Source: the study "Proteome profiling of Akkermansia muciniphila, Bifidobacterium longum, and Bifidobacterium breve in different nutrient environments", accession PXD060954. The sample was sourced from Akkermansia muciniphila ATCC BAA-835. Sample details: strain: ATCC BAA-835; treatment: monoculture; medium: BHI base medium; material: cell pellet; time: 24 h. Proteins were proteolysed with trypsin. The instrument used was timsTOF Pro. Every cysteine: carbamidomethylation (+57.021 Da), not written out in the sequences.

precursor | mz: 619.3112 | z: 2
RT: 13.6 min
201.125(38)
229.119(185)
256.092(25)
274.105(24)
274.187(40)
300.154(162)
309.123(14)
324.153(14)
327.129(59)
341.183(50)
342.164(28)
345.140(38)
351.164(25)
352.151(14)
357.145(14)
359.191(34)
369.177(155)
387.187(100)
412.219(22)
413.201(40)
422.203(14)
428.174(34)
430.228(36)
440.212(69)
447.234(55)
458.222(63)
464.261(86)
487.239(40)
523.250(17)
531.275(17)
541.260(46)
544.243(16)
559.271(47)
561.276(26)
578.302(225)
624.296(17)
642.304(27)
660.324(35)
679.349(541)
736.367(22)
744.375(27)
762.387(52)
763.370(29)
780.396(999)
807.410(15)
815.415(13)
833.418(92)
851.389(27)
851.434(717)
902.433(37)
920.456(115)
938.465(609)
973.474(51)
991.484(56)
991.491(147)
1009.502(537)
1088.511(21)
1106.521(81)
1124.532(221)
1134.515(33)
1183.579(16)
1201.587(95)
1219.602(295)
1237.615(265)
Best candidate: LDASATTNW(kyn)VR (0.90)
Modified residues: oxidation to kynurenine on W9; Theoretical neutral mass: 1236.6099 Da; Mass error: -1.6 ppm; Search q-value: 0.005; Stretches of unproven order: V10-R11
Identified fragments:
a2+ 201.125
b2+ 229.119
internal DAS-H2O 256.092
internal DAS 274.105
y2+ 274.187
b3+ 300.154
internal DASA 345.140
a4+ 359.191
b4-H2O+ 369.177
b4+ 387.187
a5+ 430.228
b5-H2O+ 440.212
y3-NH3+ 447.234
b5+ 458.222
y3+ 464.261
a6+ 531.275
b6-H2O+ 541.260
b6+ 559.271
y4-NH3+ 561.276
y4+ 578.302
b7-H2O+ 642.304
b7+ 660.324
y5+ 679.349
y6-H2O+ 762.387
y6-NH3+ 763.370
y6+ 780.396
y7-H2O+ 833.418
y7+ 851.434
y8-H2O+ 920.456
y8+ 938.465
y9-H2O+ 991.491
y9+ 1009.502
y10-H2O+ 1106.521
y10+ 1124.532
precursor+ 1237.615